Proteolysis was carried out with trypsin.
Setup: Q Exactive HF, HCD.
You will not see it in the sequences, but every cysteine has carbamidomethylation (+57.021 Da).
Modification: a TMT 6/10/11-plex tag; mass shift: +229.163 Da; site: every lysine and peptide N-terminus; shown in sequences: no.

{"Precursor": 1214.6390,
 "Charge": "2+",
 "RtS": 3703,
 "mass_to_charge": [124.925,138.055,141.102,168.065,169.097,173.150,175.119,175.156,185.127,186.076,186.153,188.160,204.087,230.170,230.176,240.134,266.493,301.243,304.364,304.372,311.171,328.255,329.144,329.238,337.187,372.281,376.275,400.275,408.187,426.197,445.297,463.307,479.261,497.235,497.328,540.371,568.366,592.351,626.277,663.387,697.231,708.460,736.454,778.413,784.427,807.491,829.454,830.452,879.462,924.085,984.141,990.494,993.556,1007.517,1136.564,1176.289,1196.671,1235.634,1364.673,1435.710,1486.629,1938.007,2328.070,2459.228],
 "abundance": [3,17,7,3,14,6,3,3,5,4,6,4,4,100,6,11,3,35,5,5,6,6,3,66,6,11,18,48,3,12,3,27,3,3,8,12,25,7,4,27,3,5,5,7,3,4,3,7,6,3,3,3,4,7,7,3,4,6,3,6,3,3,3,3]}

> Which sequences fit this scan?
VAPAPAAADAEVEQTDAESK
Match probability: 0.99

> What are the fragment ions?
internal AP-CO 141.102
internal AP 169.097
cleaved tag 230.170
internal APA 240.134
a1 301.243
internal APAA 311.171
internal AAAD 329.144
b1 329.238
internal APAP 337.187
a2 372.281
y1 376.275
b2 400.275
internal PAAAD 426.197
y2-H2O 445.297
y2 463.307
internal PAPAAA 479.261
internal PAAADA 497.235
b3 497.328
a4 540.371
b4 568.366
y3 592.351
y4 663.387
a6 708.460
b6 736.454
y5 778.413
b7 807.491
y6 879.462
y7-NH3 990.494
b9 993.556
y7 1007.517
y8 1136.564
y9 1235.634
y10 1364.673
y11 1435.710

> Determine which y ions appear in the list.
y1, y2, y3, y4, y5, y6, y7, y8, y9, y10 and y11.

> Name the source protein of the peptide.
A-kinase anchor protein 8 (AKAP8, O43823), residues 667 to 686.

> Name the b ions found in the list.
b1, b2, b3, b4, b6, b7 and b9.

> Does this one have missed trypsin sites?
No missed sites.